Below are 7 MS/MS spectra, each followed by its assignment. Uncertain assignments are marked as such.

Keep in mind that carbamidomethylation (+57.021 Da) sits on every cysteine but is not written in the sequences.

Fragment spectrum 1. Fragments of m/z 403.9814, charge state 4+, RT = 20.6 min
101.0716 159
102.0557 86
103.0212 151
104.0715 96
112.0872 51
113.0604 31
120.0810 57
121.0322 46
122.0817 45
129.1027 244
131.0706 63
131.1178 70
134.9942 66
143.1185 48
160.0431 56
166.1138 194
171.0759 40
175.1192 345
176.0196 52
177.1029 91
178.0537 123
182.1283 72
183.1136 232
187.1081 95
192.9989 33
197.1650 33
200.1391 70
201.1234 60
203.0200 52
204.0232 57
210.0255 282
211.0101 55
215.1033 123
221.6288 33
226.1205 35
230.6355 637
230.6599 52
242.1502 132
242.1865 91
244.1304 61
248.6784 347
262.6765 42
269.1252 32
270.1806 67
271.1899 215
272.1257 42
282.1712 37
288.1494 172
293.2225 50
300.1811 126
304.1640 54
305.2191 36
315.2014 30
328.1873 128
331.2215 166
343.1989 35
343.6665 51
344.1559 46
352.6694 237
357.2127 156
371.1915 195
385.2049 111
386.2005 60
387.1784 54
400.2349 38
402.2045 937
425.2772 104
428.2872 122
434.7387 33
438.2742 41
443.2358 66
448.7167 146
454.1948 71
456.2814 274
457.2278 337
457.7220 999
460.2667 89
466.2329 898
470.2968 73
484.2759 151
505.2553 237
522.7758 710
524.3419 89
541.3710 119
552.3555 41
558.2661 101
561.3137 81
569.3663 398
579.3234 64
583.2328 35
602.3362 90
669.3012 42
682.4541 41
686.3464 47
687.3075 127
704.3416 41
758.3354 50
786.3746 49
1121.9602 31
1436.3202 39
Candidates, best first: no reliable match

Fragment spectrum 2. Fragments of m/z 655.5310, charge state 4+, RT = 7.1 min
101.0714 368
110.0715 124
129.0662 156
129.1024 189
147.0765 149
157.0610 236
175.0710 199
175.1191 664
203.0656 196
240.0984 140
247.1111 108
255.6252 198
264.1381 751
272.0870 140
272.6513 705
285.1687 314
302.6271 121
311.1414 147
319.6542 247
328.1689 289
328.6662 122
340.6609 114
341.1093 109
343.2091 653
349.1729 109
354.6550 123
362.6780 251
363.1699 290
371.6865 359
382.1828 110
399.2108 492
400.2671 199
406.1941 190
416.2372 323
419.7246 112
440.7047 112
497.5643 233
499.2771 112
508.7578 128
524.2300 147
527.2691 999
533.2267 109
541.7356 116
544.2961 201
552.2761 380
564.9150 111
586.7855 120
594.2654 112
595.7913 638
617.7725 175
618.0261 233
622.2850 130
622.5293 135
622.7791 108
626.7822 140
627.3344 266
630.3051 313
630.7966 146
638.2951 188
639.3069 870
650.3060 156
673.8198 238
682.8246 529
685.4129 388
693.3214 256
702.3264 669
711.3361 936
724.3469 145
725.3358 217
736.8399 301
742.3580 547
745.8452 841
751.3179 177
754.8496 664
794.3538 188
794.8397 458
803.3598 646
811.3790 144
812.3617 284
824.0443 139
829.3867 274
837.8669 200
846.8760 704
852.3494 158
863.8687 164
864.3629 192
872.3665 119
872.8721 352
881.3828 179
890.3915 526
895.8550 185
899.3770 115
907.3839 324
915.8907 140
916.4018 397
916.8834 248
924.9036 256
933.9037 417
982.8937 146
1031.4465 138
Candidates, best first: {"RQNQQSSSDSGS[Phospho]SSSSEDERPKR": "40%", "RQNQQSSSDSGSS[Phospho]SSSEDERPKR": "30%", "RQNQQSSSDSGSSS[Phospho]SSEDERPKR": "20%", "RQNQQSSSDS[Phospho]GSSSSSEDERPKR": "5%"}
The fragments leave the site open.
Ion assignments under the best match: 175.1191 = y1; 400.2671 = y3; 685.4129 = y5; 343.2091 = y5(2+); 508.7578 = y8(2+); 552.2761 = y9(2+); 595.7913 = y10(2+); 639.3069 = y11(2+); 751.3179 = y13(2+); 794.8397 = y14(2+); 852.3494 = y15(2+); 895.8550 = y16(2+); 982.8937 = y18(2+); 285.1687 = b2; 399.2108 = b3; 527.2691 = b4; 264.1381 = b4(2+); 328.1689 = b5(2+); 742.3580 = b6; 371.6865 = b6(2+); 829.3867 = b7; 1031.4465 = b9; 586.7855 = y10-H2O(2+); 630.3051 = y11-H2O(2+); 630.7966 = y11-NH3(2+); 673.8198 = y12-H3PO4(2+); 702.3264 = y13-H3PO4(2+); 745.8452 = y14-H3PO4(2+); 803.3598 = y15-H3PO4(2+); 846.8760 = y16-H3PO4(2+); 890.3915 = y17-H3PO4(2+); 933.9037 = y18-H3PO4(2+); 382.1828 = b3-NH3; 255.6252 = b4-NH3(2+); 638.2951 = b5-NH3; 319.6542 = b5-NH3(2+); 724.3469 = b6-H2O; 725.3358 = b6-NH3; 362.6780 = b6-H2O(2+); 363.1699 = b6-NH3(2+); 811.3790 = b7-H2O; 812.3617 = b7-NH3; 406.1941 = b7-H2O(2+); 499.2771 = a4; 147.0765 = int. SS-CO; 157.0610 = int. SS-H2O; 175.0710 = int. SS; 203.0656 = int. SD; 101.0714 = immonium Q

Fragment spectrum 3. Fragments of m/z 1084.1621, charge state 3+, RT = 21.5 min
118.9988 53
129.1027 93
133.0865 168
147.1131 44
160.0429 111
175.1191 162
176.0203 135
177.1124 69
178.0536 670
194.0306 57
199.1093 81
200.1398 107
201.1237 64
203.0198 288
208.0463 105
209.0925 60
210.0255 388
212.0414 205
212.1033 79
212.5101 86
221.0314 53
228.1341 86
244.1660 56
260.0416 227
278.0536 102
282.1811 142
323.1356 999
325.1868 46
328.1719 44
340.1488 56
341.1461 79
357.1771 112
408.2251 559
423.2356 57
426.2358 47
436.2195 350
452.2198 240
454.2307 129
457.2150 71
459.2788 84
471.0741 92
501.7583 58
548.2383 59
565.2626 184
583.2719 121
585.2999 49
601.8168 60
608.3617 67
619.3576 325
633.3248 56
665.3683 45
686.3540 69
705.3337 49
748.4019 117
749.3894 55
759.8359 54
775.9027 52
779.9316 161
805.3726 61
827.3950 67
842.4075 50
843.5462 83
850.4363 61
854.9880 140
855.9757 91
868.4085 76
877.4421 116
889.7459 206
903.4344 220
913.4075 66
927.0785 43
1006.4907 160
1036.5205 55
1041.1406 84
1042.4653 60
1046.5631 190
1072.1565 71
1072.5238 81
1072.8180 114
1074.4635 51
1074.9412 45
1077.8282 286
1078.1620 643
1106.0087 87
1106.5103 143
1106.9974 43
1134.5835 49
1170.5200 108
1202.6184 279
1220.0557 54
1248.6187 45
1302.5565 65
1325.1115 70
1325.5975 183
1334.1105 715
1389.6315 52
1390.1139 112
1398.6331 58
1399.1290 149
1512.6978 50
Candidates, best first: {"EPNLEPMVEKQESENSCNKEEEPVFTR picked at isotope +1": "99%"}
Modifications: only the fixed ones
Ion assignments: 175.1191 = y1; 423.2356 = y3; 619.3576 = y5; 748.4019 = y6; 877.4421 = y7; 1006.4907 = y8; 1134.5835 = y9; 1248.6187 = y10; 805.3726 = y13(2+); 913.4075 = y15(2+); 1106.0087 = y18(2+); 1170.5200 = y19(2+); 1220.0557 = y20(2+); 1334.1105 = y22(2+); 1398.6331 = y23(2+); 341.1461 = b3; 454.2307 = b4; 583.2719 = b5; 1325.1115 = y22-H2O(2+); 1325.5975 = y22-NH3(2+); 1389.6315 = y23-H2O(2+); 1390.1139 = y23-NH3(2+); 209.0925 = b2-H2O; 323.1356 = b3-H2O; 436.2195 = b4-H2O; 565.2626 = b5-H2O; 199.1093 = a2; 426.2358 = a4; 1077.8282 = p-H2O(3+); 1078.1620 = p-NH3(3+); 200.1398 = int. NL-CO; 212.1033 = int. PN; 228.1341 = int. NL; 325.1868 = int. PNL; 328.1719 = int. PMV; 357.1771 = int. NLE; 457.2150 = int. EPMV; 1106.5103 = y18(2+) iso1; 1399.1290 = y23(2+) iso1

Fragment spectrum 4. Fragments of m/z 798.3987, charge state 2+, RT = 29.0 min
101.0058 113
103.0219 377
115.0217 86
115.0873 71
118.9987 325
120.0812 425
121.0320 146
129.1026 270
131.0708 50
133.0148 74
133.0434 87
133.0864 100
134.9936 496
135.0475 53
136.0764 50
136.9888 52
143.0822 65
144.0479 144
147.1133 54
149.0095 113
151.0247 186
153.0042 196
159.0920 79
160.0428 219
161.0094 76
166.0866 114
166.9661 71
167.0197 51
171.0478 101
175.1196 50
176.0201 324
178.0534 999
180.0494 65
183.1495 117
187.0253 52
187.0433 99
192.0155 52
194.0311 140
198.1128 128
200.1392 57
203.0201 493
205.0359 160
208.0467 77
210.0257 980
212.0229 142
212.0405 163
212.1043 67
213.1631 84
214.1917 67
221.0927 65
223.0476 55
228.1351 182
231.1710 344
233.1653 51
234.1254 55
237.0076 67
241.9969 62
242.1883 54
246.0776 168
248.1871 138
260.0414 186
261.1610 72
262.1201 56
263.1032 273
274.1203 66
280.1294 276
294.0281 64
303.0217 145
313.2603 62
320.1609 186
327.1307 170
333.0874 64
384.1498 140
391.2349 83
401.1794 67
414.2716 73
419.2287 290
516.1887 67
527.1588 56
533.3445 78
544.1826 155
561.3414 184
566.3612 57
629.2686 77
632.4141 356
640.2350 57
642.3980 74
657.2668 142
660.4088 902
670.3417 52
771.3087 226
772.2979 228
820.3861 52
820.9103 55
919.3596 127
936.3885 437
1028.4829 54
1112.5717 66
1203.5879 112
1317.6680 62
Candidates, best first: {"KITAFVPNDGCLNF": "99%"}
Modifications: only the fixed ones
Precursor mass error: +0.9 ppm
Ion assignments: 166.0866 = y1; 280.1294 = y2; 936.3885 = y8; 242.1883 = b2; 414.2716 = b4; 561.3414 = b5; 660.4088 = b6; 1203.5879 = b11; 262.1201 = y2-H2O; 263.1032 = y2-NH3; 919.3596 = y8-NH3; 642.3980 = b6-H2O; 214.1917 = a2; 533.3445 = a5; 632.4141 = a6; 120.0812 = immonium F; 133.0434 = immonium C(cam)

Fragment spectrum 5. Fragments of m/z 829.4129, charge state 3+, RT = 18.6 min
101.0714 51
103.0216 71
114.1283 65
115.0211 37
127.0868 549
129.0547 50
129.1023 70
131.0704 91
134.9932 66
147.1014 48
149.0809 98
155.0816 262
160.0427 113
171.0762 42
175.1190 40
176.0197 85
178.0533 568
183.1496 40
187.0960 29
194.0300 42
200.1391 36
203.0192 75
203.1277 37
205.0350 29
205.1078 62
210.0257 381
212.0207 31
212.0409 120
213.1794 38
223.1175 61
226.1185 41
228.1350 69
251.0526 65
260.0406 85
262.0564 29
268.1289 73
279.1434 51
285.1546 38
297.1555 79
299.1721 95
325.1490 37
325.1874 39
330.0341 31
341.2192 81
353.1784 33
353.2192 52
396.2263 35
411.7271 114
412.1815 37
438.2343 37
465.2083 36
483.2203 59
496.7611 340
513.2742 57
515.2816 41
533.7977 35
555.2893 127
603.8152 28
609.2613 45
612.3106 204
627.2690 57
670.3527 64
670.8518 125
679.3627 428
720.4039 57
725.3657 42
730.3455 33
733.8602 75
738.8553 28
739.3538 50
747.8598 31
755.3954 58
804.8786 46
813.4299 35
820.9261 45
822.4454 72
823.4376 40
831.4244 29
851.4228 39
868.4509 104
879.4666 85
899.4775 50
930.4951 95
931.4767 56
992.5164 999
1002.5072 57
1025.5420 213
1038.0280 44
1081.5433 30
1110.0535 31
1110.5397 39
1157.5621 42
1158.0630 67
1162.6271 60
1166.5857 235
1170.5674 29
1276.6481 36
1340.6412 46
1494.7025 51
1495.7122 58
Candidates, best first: unassigned

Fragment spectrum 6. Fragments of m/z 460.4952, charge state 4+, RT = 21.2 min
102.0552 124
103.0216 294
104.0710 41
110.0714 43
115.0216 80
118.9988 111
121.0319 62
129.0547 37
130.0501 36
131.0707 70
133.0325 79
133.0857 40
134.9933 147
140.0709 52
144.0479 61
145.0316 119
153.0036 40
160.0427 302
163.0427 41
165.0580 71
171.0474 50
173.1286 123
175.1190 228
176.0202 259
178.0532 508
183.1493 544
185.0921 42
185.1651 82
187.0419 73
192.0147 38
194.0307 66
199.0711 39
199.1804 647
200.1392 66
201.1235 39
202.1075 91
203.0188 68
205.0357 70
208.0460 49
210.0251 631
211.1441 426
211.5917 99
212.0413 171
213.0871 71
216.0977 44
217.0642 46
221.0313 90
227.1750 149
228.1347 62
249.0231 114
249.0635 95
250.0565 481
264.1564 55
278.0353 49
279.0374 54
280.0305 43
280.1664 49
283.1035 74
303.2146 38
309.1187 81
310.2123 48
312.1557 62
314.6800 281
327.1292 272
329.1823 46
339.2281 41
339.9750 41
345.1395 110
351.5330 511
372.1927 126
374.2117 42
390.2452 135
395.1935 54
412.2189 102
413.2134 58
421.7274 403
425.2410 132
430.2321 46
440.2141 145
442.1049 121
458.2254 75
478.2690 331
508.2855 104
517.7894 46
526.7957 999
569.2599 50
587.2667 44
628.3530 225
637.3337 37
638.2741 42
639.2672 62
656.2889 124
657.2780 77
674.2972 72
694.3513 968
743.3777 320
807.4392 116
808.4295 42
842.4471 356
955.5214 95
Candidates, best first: no reliable match

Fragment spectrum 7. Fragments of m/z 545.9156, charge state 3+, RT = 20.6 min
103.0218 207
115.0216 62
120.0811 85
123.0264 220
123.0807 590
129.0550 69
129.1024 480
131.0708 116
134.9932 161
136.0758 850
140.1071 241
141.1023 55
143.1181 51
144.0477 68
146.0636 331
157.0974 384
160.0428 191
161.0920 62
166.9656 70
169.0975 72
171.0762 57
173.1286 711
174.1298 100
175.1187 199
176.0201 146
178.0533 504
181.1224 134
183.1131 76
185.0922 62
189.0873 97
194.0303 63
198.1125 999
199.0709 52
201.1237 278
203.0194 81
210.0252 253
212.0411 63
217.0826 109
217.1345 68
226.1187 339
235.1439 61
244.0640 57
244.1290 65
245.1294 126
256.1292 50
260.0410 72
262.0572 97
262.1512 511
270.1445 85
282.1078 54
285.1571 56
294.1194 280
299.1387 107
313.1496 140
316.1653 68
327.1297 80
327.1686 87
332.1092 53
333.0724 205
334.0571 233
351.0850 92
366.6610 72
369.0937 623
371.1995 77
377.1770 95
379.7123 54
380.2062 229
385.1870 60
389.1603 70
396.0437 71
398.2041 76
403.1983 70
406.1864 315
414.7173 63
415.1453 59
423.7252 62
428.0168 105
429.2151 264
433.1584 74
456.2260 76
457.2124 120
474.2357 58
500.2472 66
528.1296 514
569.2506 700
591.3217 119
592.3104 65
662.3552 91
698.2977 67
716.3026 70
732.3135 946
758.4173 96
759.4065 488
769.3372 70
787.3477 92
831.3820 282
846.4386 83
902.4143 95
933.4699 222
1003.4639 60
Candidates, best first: no peptide assigned

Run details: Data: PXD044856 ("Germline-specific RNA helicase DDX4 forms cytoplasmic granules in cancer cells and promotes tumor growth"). The sample is from Homo sapiens. The study examines the germline-specific RNA helicase DDX4, which forms cytoplasmic ribonucleoprotein granules in tumors, and identifies its interacting proteins. DDX4 was immunoprecipitated in duplicate and compared with a control IgG immunoprecipitation, followed by LC-MS/MS. Immunoprecipitation with anti-DDX4 or control IgG; peptides separated on a 15 cm C18 nano-column with a 40 min gradient on Easy-nLC1200 coupled to Q Exactive HF, data-dependent top-10 HCD. Proteolytic enzyme: trypsin. Precursor fragmentation: HCD.